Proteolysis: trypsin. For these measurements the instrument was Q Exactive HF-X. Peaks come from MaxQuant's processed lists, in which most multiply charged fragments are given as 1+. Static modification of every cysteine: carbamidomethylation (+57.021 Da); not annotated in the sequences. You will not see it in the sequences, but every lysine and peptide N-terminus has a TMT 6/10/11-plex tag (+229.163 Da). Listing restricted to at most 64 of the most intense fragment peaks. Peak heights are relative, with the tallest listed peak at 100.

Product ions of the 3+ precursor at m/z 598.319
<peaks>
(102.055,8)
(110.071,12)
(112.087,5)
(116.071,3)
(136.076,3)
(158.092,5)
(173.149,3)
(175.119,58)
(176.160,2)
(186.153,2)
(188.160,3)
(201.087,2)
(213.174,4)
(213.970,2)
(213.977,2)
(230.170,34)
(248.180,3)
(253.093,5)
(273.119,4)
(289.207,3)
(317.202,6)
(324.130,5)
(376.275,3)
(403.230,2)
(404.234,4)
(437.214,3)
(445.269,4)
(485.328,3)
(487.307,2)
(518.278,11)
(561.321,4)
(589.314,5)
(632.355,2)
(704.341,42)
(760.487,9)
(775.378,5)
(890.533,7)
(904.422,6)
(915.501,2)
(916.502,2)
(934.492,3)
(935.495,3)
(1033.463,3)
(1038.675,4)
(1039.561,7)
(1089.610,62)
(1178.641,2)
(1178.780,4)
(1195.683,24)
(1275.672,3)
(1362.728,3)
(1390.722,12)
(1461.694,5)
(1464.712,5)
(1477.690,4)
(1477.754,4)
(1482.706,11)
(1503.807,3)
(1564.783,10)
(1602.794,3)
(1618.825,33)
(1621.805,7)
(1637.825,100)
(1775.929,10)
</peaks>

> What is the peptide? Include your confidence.
SSNADAEEKLDR, almost certain

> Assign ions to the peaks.
y1 = 175.12, y3 = 403.23, y4 = 760.49, y5++ = 445.27, y7 = 1089.61, y9 = 1275.67, b1 = 317.20, b2 = 404.23, b3 = 518.28, b4 = 589.31, b5 = 704.34, b6 = 775.38, b7 = 904.42, b8 = 1033.46, b9 = 1390.72, b10 = 1503.81, b11 = 1618.83, y1-NH3 = 158.09, y2-NH3 = 273.12, a1 = 289.21, a4 = 561.32, a9 = 1362.73, internal AE = 201.09, internal EK = 487.31, imm E = 102.06, imm R-NH3 = 112.09, whole tag = 230.17